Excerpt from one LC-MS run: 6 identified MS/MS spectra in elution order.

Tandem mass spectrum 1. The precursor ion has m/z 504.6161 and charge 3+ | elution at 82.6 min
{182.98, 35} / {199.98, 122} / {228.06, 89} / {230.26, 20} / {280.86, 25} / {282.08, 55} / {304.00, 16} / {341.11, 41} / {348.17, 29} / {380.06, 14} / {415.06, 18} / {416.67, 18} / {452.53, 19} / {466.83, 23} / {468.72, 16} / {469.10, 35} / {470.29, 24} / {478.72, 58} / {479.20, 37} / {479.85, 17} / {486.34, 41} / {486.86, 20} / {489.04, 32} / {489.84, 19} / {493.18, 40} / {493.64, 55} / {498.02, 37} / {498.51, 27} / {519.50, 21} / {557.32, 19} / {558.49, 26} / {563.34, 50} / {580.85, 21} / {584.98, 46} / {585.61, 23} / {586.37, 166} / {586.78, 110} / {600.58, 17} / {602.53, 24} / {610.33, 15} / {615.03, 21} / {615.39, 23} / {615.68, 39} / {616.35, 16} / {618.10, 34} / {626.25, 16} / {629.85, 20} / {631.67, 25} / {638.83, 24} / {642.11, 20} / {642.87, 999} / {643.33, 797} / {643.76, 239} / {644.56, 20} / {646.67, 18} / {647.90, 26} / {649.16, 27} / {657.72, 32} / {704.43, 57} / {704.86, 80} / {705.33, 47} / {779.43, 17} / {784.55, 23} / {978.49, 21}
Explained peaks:
  199.98 a2+ or b4++
  228.06 b2+
  341.11 b3+
  586.37 y10++
  642.87 y11++
Proposed peptide: NILGDVFHREALK (90%)
Chemical formula: C68H110N20O19; Mass error: +0.6 ppm

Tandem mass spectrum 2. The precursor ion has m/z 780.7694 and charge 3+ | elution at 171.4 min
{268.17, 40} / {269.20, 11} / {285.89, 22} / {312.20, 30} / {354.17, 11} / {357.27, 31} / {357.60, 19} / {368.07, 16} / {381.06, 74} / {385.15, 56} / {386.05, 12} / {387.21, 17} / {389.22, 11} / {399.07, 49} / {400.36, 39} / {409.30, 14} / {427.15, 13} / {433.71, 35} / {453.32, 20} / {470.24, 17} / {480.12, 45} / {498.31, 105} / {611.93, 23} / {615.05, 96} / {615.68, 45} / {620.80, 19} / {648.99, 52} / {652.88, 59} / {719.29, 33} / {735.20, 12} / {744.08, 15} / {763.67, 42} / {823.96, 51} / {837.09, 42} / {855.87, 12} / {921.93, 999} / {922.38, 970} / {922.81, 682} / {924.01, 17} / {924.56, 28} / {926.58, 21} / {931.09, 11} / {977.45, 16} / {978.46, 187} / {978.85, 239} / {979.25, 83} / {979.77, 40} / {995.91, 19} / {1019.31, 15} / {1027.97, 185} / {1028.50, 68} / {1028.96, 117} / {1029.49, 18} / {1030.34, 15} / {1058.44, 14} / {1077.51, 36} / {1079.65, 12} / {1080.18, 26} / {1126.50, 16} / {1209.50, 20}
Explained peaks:
  268.17 b3-H2O+
  357.27 a4+
  385.15 b4+
  386.05 b4+ 13C
  498.31 b5+
  611.93 y10-H2O++
  615.05 b11++ or y15+++
  652.88 y16+++
  823.96 y13++
  921.93 y15++
  978.85 y16++
  1027.97 y17++
  1077.51 y18++
Proposed peptide: VSVVIPVYNEQESLPELIRR (90%)
Chemical formula: C105H174N28O32; Mass error: +0.6 ppm

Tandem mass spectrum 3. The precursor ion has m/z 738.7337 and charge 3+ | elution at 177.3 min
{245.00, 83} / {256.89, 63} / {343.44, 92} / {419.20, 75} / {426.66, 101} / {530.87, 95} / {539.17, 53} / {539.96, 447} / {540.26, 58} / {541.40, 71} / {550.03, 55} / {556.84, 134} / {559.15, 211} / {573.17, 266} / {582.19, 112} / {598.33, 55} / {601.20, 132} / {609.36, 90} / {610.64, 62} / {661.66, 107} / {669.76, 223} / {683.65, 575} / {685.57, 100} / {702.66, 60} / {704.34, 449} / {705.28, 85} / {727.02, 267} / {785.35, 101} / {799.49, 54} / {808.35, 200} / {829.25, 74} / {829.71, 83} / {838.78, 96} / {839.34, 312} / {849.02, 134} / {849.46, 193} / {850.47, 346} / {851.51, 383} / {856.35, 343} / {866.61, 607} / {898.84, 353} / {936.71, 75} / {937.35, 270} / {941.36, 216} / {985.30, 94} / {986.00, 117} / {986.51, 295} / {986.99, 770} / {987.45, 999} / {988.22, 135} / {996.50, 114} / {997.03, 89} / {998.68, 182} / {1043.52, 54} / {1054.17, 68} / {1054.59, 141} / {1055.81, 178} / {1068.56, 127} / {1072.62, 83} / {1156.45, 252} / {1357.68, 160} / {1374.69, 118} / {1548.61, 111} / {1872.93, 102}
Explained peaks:
  343.44 b6++ or y3+
  530.87 b9++
  539.17 y5+
  601.20 b11-H2O++ or b11-NH3++
  683.65 b12++
  685.57 b6+ or y6-NH3+
  702.66 y6+
  829.71 b14-H2O++
  838.78 b14++
  849.46 y7+
  936.71 b16++
  986.00 b17++
  986.99 y17++
  996.50 y8+
Proposed peptide: ELQKEGIYVTGFFYPVVPK (99%)
Chemical formula: C108H160N22O28; Mass error: +0.9 ppm

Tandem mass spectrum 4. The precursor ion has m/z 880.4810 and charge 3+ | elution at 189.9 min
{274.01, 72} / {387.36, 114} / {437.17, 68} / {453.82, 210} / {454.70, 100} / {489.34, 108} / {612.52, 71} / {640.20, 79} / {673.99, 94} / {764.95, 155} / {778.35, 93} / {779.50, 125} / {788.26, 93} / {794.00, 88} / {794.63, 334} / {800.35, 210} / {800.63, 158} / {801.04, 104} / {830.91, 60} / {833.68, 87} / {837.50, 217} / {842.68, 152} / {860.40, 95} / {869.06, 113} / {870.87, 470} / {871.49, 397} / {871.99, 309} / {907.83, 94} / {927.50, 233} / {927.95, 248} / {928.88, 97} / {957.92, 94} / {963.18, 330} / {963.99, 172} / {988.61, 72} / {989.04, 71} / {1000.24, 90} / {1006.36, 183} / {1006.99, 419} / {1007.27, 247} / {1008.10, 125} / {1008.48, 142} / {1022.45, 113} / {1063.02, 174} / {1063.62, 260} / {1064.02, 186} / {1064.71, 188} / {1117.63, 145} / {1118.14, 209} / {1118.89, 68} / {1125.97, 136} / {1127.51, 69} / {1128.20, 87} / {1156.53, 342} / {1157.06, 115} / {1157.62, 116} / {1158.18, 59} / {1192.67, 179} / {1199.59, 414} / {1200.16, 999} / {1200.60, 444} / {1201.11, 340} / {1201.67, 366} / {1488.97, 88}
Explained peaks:
  387.36 y3+
  453.82 y7++
  778.35 y6+
  800.35 y21+++
  801.04 b15-H2O++
  870.87 y14++
  927.95 y15++
  963.18 y16++
  1006.99 y17++
  1063.02 y18++
  1118.14 b20-H2O++
  1156.53 y20++
  1199.59 y21++
Proposed peptide: IQSGELSAIPHQLIMDKIYDVLR (90%)
Chemical formula: C118H195N31O35S; Mass error: +2.2 ppm

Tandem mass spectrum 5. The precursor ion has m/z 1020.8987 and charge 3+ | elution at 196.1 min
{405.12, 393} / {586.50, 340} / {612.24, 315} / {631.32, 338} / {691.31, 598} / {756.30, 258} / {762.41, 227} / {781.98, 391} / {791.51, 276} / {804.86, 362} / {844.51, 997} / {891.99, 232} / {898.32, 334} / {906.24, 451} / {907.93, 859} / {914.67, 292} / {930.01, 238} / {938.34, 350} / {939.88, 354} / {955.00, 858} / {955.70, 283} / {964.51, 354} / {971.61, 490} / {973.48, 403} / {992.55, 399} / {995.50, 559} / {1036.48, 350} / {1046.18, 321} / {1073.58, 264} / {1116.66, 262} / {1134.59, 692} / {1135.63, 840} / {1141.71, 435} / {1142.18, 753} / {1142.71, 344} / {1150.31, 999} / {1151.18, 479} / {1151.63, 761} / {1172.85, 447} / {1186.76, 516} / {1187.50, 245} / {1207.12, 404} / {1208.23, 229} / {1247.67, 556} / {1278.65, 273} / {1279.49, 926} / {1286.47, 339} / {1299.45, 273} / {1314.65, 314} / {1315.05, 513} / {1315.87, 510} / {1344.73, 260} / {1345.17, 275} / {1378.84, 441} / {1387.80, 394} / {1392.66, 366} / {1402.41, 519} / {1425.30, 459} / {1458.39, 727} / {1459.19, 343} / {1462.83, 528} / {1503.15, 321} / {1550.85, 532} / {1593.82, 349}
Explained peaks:
  586.50 y5+
  756.30 b14++
  762.41 b7+
  907.93 b17++
  914.67 y8+
  930.01 y17-NH3++ or y17-H2O++
  938.34 y17++
  964.51 b18++
  971.61 y9+
  995.50 y18++
  1073.58 y19++
  1116.66 y10-H2O+
  1134.59 y10+
  1150.31 y21++
  1207.12 y22++
  1247.67 y11+
  1278.65 b24-H2O++
  1315.05 y24++
  1345.17 b25++
  1462.83 y13+
Proposed peptide: VIGYTDLPGRLPTQSSQLYGTNLVNLLK (90%)
Chemical formula: C138H226N36O42; Mass error: +2.9 ppm

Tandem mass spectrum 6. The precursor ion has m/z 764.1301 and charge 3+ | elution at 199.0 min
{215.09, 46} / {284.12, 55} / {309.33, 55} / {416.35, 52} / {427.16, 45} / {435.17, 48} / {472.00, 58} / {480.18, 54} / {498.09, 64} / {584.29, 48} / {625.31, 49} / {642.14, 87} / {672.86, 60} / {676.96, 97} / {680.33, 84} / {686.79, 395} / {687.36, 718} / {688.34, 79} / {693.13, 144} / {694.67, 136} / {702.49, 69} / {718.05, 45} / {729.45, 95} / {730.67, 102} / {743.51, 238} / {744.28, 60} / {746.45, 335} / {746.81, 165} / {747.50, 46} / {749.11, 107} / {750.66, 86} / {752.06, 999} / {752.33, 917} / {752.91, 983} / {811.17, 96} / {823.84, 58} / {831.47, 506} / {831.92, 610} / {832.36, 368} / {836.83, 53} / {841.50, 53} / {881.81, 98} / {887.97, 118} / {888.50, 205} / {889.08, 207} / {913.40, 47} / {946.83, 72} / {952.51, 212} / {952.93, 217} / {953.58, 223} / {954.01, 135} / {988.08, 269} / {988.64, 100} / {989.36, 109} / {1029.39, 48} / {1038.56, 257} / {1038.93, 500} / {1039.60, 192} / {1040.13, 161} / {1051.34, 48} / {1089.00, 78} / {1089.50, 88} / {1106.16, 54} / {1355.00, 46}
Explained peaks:
  215.09 b2+
  416.35 y3+
  676.96 y13++
  693.13 y20+++
  831.92 y16++
  887.97 y17++
  952.93 y18++
  988.08 y19++
  1038.93 y20++
  1089.50 y21++
Proposed peptide: LTTAELPVIASLGIAEVPVIRK (90%)
Chemical formula: C105H184N26O30; Mass error: +0.6 ppm

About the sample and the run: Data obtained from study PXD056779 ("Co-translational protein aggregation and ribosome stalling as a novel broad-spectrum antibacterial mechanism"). The analysed material came from Escherichia coli. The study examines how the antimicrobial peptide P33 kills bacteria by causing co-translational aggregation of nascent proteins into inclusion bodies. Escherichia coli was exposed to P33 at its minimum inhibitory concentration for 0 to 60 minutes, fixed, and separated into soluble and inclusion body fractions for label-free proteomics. Sample conditions: material: cells. Proteolysis was carried out with trypsin. What were the spectra measured on? LTQ Orbitrap Elite. Fragment masses are of low resolution, good to about 0.5 m/z.